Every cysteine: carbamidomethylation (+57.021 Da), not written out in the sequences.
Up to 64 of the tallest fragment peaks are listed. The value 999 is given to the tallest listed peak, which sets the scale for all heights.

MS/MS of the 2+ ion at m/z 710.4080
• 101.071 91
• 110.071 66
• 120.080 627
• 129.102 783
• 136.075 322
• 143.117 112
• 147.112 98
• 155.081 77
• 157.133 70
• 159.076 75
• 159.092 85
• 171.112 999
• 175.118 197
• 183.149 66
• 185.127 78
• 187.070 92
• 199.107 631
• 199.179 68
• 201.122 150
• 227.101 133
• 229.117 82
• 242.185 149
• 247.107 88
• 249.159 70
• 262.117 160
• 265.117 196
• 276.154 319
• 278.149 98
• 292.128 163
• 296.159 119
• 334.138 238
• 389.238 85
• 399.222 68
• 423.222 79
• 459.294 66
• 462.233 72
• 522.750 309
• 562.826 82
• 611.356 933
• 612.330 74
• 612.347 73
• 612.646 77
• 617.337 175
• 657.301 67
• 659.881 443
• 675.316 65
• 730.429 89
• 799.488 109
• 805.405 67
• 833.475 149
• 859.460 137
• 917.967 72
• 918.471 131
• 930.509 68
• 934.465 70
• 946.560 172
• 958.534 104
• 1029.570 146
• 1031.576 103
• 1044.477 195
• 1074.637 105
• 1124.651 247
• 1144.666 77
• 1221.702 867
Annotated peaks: y2 +KE = 276.154, y3 +L = 389.238, y7 = 799.488, y10 +PDL = 1124.651, y10++ = 562.826, y11 +P = 1221.702, y11++ = 611.356, y12++ +P = 659.881, b2 +TP = 199.107, b3 +P = 296.159, b8 = 805.405, b10 +LL = 1031.576, b11 +L = 1144.666, b3-H2O = 278.149, a2 = 171.112, int. SL = 201.122, int. DL = 229.117, int. LK = 242.185, int. PPDL = 423.222
Top hit: TPPPDLPSLLLKE (prob. 99%)
Molecular formula: C66H110N14O20
Backbone bonds with an ion: 7 of 12
Measured neutral mass: 1418.801 Da
Peptide ends: one end was not made by the enzyme

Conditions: Recorded for this sample: organism: Synechococcus; treatment: cyanophage infection. Enzyme: trypsin. Mass spectrometer: Q Exactive. Fragmentation method: HCD.